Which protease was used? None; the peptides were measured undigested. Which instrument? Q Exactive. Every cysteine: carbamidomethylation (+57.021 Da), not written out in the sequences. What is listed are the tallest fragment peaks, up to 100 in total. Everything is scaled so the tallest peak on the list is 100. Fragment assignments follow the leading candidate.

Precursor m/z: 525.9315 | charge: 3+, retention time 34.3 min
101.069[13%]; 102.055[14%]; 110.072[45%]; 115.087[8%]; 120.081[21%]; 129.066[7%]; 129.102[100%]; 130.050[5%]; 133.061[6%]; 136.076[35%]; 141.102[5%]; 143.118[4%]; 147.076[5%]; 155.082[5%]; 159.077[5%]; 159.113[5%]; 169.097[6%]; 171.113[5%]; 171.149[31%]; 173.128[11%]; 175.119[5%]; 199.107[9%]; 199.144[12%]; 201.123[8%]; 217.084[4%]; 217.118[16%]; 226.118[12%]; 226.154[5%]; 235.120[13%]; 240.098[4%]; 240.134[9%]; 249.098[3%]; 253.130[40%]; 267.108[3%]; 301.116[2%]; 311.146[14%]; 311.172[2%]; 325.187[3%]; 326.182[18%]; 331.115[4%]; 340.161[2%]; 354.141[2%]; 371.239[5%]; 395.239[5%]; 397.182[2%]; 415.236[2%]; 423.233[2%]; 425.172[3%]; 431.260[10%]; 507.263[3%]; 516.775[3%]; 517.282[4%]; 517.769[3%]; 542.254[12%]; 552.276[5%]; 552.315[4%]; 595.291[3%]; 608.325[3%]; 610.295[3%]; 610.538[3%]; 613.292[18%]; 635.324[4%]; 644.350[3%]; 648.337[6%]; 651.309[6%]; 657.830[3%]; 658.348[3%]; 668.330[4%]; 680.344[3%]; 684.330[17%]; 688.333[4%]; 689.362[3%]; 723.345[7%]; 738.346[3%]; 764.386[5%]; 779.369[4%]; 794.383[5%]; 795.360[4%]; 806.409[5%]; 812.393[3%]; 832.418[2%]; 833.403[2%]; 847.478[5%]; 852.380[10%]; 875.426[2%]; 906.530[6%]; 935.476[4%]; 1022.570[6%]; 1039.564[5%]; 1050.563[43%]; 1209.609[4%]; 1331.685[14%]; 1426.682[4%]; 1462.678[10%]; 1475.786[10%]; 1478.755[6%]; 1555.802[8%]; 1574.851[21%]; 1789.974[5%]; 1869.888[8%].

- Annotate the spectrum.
  326.182 y3, 542.254 y5, 613.292 y6, 684.330 y7, 812.393 y8, 688.333 y13++, 1462.678 y14, 201.123 b2, 764.386 b7, 517.769 b10++, 171.113 y2-H2O, 595.291 y6-H2O, 794.383 y8-H2O, 795.360 y8-NH3, 723.345 y14-NH3++, 875.426 b8-NH3, 552.276 b11-H2O++, 1426.682 b14-H2O, 173.128 a2, 354.141 int SEH, 102.055 E immonium, 110.072 H immonium, 136.076 Y immonium

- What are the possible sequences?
  1. ISKSGYQQAASEHGL (0.99)

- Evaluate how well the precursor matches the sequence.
  Computed m/z 525.9302, giving +2.4 ppm error.

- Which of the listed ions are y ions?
  y3, y5, y6, y7, y8, y13 and y14.

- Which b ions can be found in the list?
  b2, b7 and b10.